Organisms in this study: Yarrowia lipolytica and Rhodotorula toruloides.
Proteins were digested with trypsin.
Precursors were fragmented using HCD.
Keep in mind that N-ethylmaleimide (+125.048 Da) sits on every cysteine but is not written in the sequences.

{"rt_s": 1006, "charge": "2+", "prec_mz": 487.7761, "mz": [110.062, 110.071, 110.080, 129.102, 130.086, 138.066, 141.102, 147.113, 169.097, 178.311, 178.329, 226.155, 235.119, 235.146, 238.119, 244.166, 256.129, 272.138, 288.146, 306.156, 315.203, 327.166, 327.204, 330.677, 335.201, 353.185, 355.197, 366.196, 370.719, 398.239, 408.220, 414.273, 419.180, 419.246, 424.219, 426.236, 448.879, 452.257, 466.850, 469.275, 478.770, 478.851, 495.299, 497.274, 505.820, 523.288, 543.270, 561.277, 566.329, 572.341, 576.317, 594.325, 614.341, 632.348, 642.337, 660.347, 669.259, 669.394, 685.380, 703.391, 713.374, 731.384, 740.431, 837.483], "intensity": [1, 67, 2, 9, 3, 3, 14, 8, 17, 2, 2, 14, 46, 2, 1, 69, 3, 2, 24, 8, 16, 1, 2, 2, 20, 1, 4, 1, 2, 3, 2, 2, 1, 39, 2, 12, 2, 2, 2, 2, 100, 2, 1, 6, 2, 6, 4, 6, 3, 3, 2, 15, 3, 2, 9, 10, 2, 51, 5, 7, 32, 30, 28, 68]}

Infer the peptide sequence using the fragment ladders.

The precursor's neutral mass is 973.538 Da, given m/z 487.7761 and charge 2+.

y ladder from the C-terminus, baseline water + proton = 19.018:
y1 147.113: +128.095 = K
y2 244.166: +97.053 = P
y3 315.203: +71.037 = A
y4 414.273: +99.070 = V
y6 572.341: +158.068 = a gap that could be A + S, or G + T
y7 669.394: +97.053 = P
y8 740.431: +71.037 = A
y9 837.483: +97.052 = P
Step from the last y ion to MH+: 137.06 = H

In the b series, reading runs from the N-terminus and begins at a proton (1.007):
b2 235.119: +234.112 = a gap that could be A + Y, or F + S, or H + P
b3 306.156: +71.037 = A
b(n) 561.277: +255.121 = residues not identified by this step
b(n) 660.347: +99.070 = V
b(n) 731.384: +71.037 = A
What remains between the final b ion and the whole peptide (MH+, less water)? 225.15 = a gap that could be K + P

These singly charged ions give only part of the sequence: HPAP<gap 158.068>VAPK.

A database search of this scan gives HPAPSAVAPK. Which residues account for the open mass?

158.068: SA, 158.069 by calculation
The whole peptide comes to 973.535 Da, against 973.538 measured.

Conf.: 0.99
Marked peaks:
mz,ion
110.071,Imm-H
129.102,y(1)-H2O
130.086,y(1)-NH3
141.102,internal-PA-CO
147.113,y(1)
169.097,internal-PA
226.155,y(2)-H2O
235.119,b(2)
238.119,internal-APS-H2O
244.166,y(2)
256.129,internal-APS
272.138,b(6)-H2O^2
288.146,b(3)-H2O
306.156,b(3)
315.203,y(3)
327.166,internal-APSA
330.677,b(7)^2
335.201,y(7)^2
353.185,internal-PAPS
355.197,internal-PSAV
366.196,b(8)^2
370.719,y(8)^2
414.273,y(4)
419.246,y(9)^2
424.219,internal-PAPSA
426.236,internal-PSAVA
478.770,prec-H2O^2
523.288,internal-PAPSAV
543.270,b(6)-H2O
561.277,b(6)
572.341,y(6)
632.348,a(7)
642.337,b(7)-H2O
660.347,b(7)
669.394,y(7)
703.391,a(8)
713.374,b(8)-H2O
731.384,b(8)
740.431,y(8)
837.483,y(9)